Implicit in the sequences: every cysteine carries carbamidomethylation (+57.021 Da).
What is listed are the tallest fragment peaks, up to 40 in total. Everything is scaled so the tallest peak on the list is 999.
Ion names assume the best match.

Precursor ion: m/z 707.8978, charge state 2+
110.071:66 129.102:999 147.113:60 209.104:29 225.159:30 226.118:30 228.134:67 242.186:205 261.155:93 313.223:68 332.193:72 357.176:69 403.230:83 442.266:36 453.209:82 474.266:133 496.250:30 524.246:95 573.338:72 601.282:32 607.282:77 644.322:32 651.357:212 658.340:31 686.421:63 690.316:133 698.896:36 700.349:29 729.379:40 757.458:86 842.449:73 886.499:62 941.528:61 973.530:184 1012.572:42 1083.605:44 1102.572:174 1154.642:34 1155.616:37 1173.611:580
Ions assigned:
129.102  y_1-H2O
147.113  y_1
225.159  b_2-NH3
242.186  b_2
261.155  y_2
313.223  b_3
332.193  y_3
403.230  y_4
442.266  b_4
474.266  y_5
573.338  y_6
651.357  y_13++
658.340  b_6
686.421  y_7
698.896  p-H2O++
729.379  b_7
757.458  y_8
886.499  y_9
941.528  b_9
973.530  y_10
1012.572  b_10
1083.605  b_11
1102.572  y_11
1154.642  b_12
1173.611  y_12
Potential peptides: {"LKAESEALVAAANK": "99%"}
Precursor error: -1.2 ppm | Intensity explained: 80% | Bonds covered: 13 of 13 | Protein's organism: Bacteroides intestinalis | Order not shown by the fragments: none

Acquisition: The sample was digested using trypsin. Fragmentation by HCD; spectra measured on Orbitrap Exploris 480.